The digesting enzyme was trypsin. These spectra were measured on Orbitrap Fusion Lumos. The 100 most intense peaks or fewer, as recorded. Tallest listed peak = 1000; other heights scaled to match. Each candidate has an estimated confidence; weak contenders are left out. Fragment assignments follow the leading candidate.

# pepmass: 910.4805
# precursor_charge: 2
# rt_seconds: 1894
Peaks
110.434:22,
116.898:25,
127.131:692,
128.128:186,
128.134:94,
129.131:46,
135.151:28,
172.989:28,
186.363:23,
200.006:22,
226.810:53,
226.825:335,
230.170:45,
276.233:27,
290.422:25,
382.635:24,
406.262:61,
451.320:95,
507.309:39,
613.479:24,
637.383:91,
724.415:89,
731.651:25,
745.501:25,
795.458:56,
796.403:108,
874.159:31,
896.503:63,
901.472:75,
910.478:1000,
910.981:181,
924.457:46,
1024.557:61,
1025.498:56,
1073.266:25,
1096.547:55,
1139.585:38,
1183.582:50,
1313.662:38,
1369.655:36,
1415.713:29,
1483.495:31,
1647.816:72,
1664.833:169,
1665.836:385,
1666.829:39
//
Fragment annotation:
mz,ion
451.320,y1 +K[+304.2071]
637.383,y3 +GE
724.415,y4 +S
795.458,y5 +A
896.503,y6 +T
1024.557,y7 +Q
1139.585,y8 +D
1313.662,y10 +SS
406.262,b1 +[+304.2071]-T
507.309,b2 +T
796.403,b5 +SSD
924.457,b6 +Q
1025.498,b7 +T
1096.547,b8 +A
1183.582,b9 +S
1369.655,b11 +GE
901.472,p-18^2+
910.478,p^2+
127.131,reporter
128.128,reporter
128.134,reporter
129.131,reporter
135.151,reporter
910.981,p^2+ iso1
Putative peptide: [+304.2071]-TTSSDQTASGEK[+304.2071] 0.99
Molecular formula: C62[13C]14H128N16[15N]4O30
Calculated monoisotopic mass: 1818.9456 Da
Precursor mass error: +0.4 ppm
Intensity explained: 69%
Bonds covered: 9 of 11
Measured neutral mass: 1818.946 Da
Cleavage: one end was not made by the enzyme
Residues whose order the peaks leave open: G10-E11